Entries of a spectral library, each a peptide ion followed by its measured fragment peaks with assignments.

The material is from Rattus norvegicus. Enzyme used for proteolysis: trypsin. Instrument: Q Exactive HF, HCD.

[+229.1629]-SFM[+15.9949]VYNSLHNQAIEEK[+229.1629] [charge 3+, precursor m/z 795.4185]
110.072 <100> (H immonium)
774.086 <80> (p-CH4SO+++)
634.362 <67> (y3)
818.483 <66> (y5)
1060.584 <59> (y7)
747.448 <58> (y4)
230.171 <47> (cleaved tag)
599.326 <47> (y8++)
376.276 <46> (y1)
248.181 <42>
789.745 <32> (p-NH3+++)
946.541 <32> (y6)
768.406 <31>
505.321 <30> (y2)
1187.598 <28> (b8)
719.855 <28> (b10++)
928.534 <26> (y6-H2O)
783.882 <25> (b11++)
787.406 <22>
751.883 <22>
1074.521 <21> (b7)
662.830 <21> (b9++)
1123.607 <19> (b8-CH4SO)
929.520 <19> (y6-NH3)
720.346 <19>
710.376 <19> (b4)
687.859 <18>
436.275 <18> (a2)
819.900 <18> (b12++ isotope)
1010.523 <17>
136.076 <16> (Y immonium)
1197.640 <16> (y8)
819.402 <16> (b12++)
252.109 <14> (internal HN)
819.468 <14>
789.418 <14> (p-H2O+++)
688.351 <13>
537.761 <13>
204.087 <13>
630.835 <13>
Confidence in the match: 0.99